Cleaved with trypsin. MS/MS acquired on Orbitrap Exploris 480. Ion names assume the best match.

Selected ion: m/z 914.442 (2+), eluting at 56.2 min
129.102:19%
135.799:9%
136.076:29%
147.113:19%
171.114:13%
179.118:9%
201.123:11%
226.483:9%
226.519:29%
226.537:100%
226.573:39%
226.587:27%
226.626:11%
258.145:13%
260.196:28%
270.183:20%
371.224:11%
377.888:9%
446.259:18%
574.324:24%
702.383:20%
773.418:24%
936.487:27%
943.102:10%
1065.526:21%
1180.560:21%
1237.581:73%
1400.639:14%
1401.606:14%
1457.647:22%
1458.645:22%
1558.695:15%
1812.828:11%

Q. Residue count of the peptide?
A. A total of 17 residues.

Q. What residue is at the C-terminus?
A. Lysine [K].

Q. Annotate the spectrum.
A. [(129.10, "y1-H2O"), (136.08, "imm(Y)"), (147.11, "y1"), (171.11, "b2"), (201.12, "int. VT"), (258.15, "int. GVT"), (260.20, "y2"), (270.18, "b3"), (371.22, "b4"), (446.26, "y4"), (574.32, "y5"), (702.38, "y6"), (773.42, "y7"), (936.49, "y8"), (1065.53, "y9"), (1180.56, "y10"), (1237.58, "y11"), (1400.64, "y12"), (1457.65, "y13"), (1458.65, "y13 isotope"), (1558.70, "y14")]

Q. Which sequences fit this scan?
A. LGVTGYGDEYAQQADLK 99%

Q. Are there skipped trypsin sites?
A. None present.

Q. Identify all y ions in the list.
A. y1, y2, y4, y5, y6, y7, y8, y9, y10, y11, y12, y13 and y14.

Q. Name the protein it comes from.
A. tripeptidyl-peptidase II (FOMPIDRAFT_83202, S8G5Q6, Fomitopsis schrenkii), residues 236 to 252.